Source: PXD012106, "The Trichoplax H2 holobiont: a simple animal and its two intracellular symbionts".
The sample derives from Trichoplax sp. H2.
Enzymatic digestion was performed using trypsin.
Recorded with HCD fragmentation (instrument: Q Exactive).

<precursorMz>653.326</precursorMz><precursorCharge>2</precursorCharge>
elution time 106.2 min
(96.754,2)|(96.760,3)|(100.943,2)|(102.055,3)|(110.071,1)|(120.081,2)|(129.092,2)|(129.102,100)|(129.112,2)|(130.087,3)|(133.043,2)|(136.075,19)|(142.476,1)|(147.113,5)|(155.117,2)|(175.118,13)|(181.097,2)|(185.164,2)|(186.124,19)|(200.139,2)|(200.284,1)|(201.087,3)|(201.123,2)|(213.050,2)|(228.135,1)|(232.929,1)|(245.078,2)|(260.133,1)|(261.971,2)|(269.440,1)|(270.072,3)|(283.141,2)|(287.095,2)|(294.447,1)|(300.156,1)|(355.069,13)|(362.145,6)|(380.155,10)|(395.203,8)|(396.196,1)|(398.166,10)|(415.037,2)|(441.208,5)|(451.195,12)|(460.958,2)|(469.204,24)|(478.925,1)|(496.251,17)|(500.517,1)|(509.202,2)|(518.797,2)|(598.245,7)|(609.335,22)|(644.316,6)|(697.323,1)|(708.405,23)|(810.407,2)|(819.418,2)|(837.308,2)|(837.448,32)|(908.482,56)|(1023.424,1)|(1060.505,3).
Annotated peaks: {"y(1)": 175.118, "y(3)": 395.203, "y(4)": 496.251, "y(5)": 609.335, "y(6)": 708.405, "y(7)": 837.448, "y(8)": 908.482, "y(9)++": 518.797, "b(2)": 213.050, "b(3)": 270.072, "b(4)": 398.166, "b(5)": 469.204, "b(6)": 598.245, "b(4)-H2O": 380.155, "b(5)-H2O": 451.195, "a(5)": 441.208, "precursor-H2O++": 644.316, "internal GK": 186.124, "internal KA": 200.139, "internal AE": 201.087, "internal N[-17.0265]GK": 283.141, "internal AEV": 300.156, "immonium E": 102.055, "immonium R": 129.112, "immonium Y": 136.075}
Shortlist:
#1 DN[-17.0265]GKAEVITGYR, 0.70
#2 another sequence or form, 0.30